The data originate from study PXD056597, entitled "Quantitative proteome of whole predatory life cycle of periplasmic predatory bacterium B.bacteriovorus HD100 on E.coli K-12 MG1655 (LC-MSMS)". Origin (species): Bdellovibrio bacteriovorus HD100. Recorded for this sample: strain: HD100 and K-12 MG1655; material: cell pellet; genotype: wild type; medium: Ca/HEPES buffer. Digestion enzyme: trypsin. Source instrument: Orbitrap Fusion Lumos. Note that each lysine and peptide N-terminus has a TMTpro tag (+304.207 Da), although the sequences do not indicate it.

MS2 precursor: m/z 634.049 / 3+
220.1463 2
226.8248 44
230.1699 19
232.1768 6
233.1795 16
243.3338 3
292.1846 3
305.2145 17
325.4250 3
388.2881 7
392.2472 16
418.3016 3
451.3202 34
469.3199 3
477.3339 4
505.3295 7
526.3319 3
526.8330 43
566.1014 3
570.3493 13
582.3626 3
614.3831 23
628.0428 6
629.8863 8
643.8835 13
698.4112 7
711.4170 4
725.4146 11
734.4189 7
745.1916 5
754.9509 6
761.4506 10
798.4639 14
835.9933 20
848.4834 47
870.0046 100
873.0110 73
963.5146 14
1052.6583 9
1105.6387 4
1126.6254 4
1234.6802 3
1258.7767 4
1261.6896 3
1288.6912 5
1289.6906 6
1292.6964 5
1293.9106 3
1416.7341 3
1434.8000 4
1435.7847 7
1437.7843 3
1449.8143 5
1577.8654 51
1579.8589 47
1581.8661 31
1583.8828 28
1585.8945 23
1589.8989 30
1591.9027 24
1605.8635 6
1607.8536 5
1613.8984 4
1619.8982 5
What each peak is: 305.21 -> intact tag, 392.25 -> b1, 451.32 -> y1, 469.32 -> b3++, 477.33 -> a2, 505.33 -> b2, 526.83 -> b4++, 570.35 -> b5++, 614.38 -> y2, 628.04 -> parent-H2O+++, 643.88 -> b6++, 698.41 -> y6++, 725.41 -> b7++, 754.95 -> y7++, 761.45 -> y3, 848.48 -> y4, 963.51 -> y5, 1052.66 -> b4, 1449.81 -> b7
Call: SIKDSFYK 0.99
Modified residues: only the fixed ones | Chemical formula: C70[13C]21H145N13[15N]6O23 | Calculated mass: 1899.1287 Da | Share of listed intensity explained: 31% | Bonds covered: 7 of 7 | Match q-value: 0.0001 | From protein: Putative methyl accepting chemotaxis protein (Bd1873, Q6MLY0) | Species: Bdellovibrio bacteriovorus | Observed mass: 1899.125 Da